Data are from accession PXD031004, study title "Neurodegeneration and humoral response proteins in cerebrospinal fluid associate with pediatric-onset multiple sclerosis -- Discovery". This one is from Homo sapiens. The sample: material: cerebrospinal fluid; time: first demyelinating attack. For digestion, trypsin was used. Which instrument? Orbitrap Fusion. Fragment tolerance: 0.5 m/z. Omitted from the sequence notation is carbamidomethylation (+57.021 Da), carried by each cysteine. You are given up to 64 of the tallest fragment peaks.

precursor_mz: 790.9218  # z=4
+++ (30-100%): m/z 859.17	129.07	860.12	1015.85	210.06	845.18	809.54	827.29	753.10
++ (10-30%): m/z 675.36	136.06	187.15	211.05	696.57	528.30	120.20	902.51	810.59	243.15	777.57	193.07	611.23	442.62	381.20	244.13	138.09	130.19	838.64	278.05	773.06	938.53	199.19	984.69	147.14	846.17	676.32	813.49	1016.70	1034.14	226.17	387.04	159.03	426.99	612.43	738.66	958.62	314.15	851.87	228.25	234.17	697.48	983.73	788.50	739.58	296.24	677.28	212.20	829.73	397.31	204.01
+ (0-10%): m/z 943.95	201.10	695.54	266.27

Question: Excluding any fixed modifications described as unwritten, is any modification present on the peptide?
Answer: Modified: yes (oxidation on M11 and oxidation on M24).

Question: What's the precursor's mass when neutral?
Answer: Taking the proton mass 1.00728 off the m/z and then multiplying by 4 gives 3159.658 Da.

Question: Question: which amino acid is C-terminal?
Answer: Lysine, K.

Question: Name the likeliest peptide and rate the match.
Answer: TIVRFNRPFLM[+15.9949]IIVPTDTQNIFFM[+15.9949]SK (confidence 98%)

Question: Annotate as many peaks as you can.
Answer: Imm-F 120.20; y1-H2O+ 129.07; y1+ 147.14; a2+ 187.15; y2+ 234.17; b3-H2O+ 296.24; b3+ 314.15; y3+ 381.20; y4+ 528.30; y5+ 675.36; y5+ isotope 676.32; b11++ 696.57; b12++ 753.10; y6+ 788.50; b13++ 809.54; b14++ 859.17; y7+ 902.51; b8+ 984.69; b17++ or y17++ 1015.85

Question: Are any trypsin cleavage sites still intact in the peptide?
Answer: The enzyme failed to cut after R4, giving a count of 1.

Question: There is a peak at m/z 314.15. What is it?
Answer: Ion: b3+. m/z: 314.15. Corresponds to the first 3 residues (TIV), charge 1+.